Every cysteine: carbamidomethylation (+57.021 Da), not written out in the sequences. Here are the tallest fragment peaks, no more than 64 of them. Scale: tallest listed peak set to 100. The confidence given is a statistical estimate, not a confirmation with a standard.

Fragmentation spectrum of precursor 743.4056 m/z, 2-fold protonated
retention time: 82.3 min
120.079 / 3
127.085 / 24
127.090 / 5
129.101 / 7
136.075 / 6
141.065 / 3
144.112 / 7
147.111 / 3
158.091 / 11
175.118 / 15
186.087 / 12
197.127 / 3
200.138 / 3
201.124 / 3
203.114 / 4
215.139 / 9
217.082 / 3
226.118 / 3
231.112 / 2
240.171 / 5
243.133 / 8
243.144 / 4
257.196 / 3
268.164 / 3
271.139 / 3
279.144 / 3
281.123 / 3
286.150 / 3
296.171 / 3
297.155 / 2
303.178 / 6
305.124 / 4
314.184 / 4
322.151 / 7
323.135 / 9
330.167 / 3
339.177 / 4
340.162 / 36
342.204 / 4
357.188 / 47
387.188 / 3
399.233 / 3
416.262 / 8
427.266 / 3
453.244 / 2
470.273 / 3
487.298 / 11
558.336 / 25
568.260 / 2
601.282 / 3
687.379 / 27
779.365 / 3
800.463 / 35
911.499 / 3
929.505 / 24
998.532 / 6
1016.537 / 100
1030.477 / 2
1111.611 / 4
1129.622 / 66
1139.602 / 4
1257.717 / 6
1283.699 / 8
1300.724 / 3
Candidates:
1) [+43.0058]-NAKLSELEAALQR (confidence 55%)
2) NAK[+43.0058]LSELEAALQR (confidence 40%)
Too few site-determining ions to place the modification firmly.
Species: Homo sapiens
Assigned peaks for the leading candidate:
158.091 y1-NH3
175.118 y1
200.138 int AK
201.124 int LS
215.139 int EL-CO
217.082 int SE
243.133 int EL
286.150 y2-NH3
303.178 y2
330.167 int LSE
339.177 b3-H2O
340.162 b3-NH3
357.188 b3
399.233 y3-NH3
416.262 y3
453.244 b4-NH3
470.273 b4
487.298 y4
558.336 y5
687.379 y6
800.463 y7
911.499 y8-H2O
929.505 y8
998.532 y9-H2O
1016.537 y9
1111.611 y10-H2O
1129.622 y10
1257.717 y11

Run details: Sample from Homo sapiens. Sample conditions: clinical group: histologically normal; time: fetal; material: placenta; extract: basic reversed-phase peptide fractionation; method: basic reversed-phase fractionation, LTQ Orbitrap Elite; fraction: 07. Fragmentation technique: HCD.